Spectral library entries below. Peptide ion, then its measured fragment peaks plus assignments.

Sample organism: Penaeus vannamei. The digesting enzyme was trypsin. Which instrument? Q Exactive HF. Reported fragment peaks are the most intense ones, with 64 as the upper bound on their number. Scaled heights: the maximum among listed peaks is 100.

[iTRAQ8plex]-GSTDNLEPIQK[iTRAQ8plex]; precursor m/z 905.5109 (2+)
1) 141.093(7)
2) 143.101(24)
3) 143.110(16)
4) 145.098(37)
5) 145.110(20)
6) 147.110(6)
7) 160.088(5)
8) 161.110(6)
9) 163.111(16)
10) 175.120(6)
11) 183.150(6)
12) 188.111(11)
13) 201.182(85)
14) 202.089(5)
15) 219.192(69)
16) 219.446(7)
17) 219.467(5)
18) 221.196(7)
19) 227.103(6)
20) 233.132(8)
21) 305.210(23) whole tag
22) 313.122(9)
23) 323.220(5)
24) 330.146(5)
25) 332.200(5)
26) 339.204(8) PIQ internal
27) 344.162(18)
28) 356.145(18)
29) 361.190(5)
30) 362.229(22) b(1)
31) 437.206(5)
32) 442.164(12)
33) 443.235(8)
34) 449.265(7) b(2)
35) 450.317(6)
36) 451.315(100) y(1)
37) 455.216(9)
38) 480.233(6)
39) 541.230(6)
40) 550.304(5) b(3)
41) 550.386(25)
42) 562.350(6) y(2)-NH3
43) 570.260(7)
44) 579.376(14) y(2)
45) 588.269(19)
46) 665.339(28) b(4)
47) 669.327(9)
48) 679.425(16)
49) 687.337(29)
50) 779.377(30) b(5)
51) 789.507(37) y(4)
52) 805.435(9)
53) 834.403(5)
54) 864.473(8) a(6)
55) 887.492(9)
56) 892.463(19) b(6)
57) 918.561(5) y(5)
58) 993.522(6)
59) 1021.503(47) b(7)
60) 1118.580(6) b(8)
61) 1145.691(6) y(7)
62) 1232.661(5)
63) 1505.805(16)
64) 1667.909(6)
Estimated probability: 99%

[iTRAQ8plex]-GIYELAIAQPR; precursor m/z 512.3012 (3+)
1) 102.055(7) immonium E
2) 110.071(8)
3) 112.087(10) immonium R-NH3
4) 130.062(7)
5) 131.070(8)
6) 136.075(25) immonium Y
7) 141.093(28)
8) 147.111(32)
9) 149.080(7)
10) 153.107(8)
11) 157.096(11)
12) 158.080(63)
13) 158.093(10) y(1)-NH3
14) 159.104(18)
15) 160.087(19)
16) 163.098(12)
17) 175.119(64) y(1)
18) 201.181(8)
19) 203.183(53)
20) 219.192(7)
21) 221.194(25)
22) 228.122(9)
23) 245.123(22)
24) 253.079(100)
25) 255.145(13) y(2)-NH3
26) 262.150(8)
27) 272.171(9) y(2)
28) 274.685(7)
29) 288.202(11)
30) 305.206(20)
31) 315.159(10)
32) 341.169(9)
33) 362.231(15) b(1)
34) 376.242(27)
35) 396.154(19)
36) 401.224(11)
37) 418.289(29)
38) 429.756(12)
39) 451.313(21)
40) 471.267(22) y(4)
41) 475.314(25) b(2)
42) 488.318(59)
43) 489.323(80)
44) 490.583(9)
45) 502.315(23)
46) 533.316(53)
47) 534.320(56)
48) 584.351(23) y(5)
49) 602.413(7)
50) 603.341(12)
51) 604.350(28)
52) 638.378(13) b(3)
53) 646.400(20)
54) 647.403(26)
55) 655.389(23) y(6)
56) 716.431(24)
57) 717.431(89)
58) 760.483(15)
59) 767.421(31) b(4)
60) 768.440(15)
61) 801.444(29)
62) 857.518(37)
63) 874.518(9)
64) 875.529(92)
Estimated probability: 99%

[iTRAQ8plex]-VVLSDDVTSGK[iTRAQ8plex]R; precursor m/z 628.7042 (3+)
1) 110.071(22)
2) 136.075(14)
3) 143.101(25)
4) 143.110(11)
5) 145.099(29)
6) 145.110(13)
7) 147.109(10)
8) 155.081(27)
9) 159.104(7)
10) 161.110(14)
11) 163.111(30)
12) 171.149(9)
13) 175.119(28) y(1)
14) 199.144(12)
15) 201.182(67)
16) 203.183(7)
17) 219.192(49)
18) 226.155(7)
19) 254.149(24)
20) 305.210(32) whole tag
21) 323.218(11)
22) 376.284(16) a(1)
23) 388.714(8)
24) 389.217(10)
25) 404.278(91) b(1)
26) 417.212(9)
27) 420.238(14)
28) 424.248(33)
29) 438.248(18)
30) 440.272(20)
31) 442.241(11)
32) 451.314(10)
33) 476.296(83) y(6)(2+)
34) 503.346(34) b(2)
35) 505.781(14)
36) 533.810(41) y(7)(2+)
37) 553.287(8)
38) 555.298(7)
39) 575.335(20)
40) 594.348(15)
41) 616.434(14) b(3)
42) 622.343(45)
43) 622.699(15) prec-H2O(3+)
44) 623.355(10)
45) 634.840(22) y(9)(2+)
46) 635.330(18)
47) 647.402(7)
48) 691.380(50) y(10)(2+)
49) 740.915(69) y(11)(2+)
50) 789.949(8)
51) 790.449(100)
52) 818.491(10) b(5)
53) 833.462(18)
54) 835.491(7) y(5)-NH3
55) 836.452(10)
56) 852.517(19) y(5)
57) 861.502(7)
58) 861.999(15)
59) 862.496(35)
60) 870.500(17)
61) 871.499(40)
62) 933.517(33) b(6)
63) 1268.678(13) y(9)
64) 1381.767(9) y(10)
Estimated probability: 99%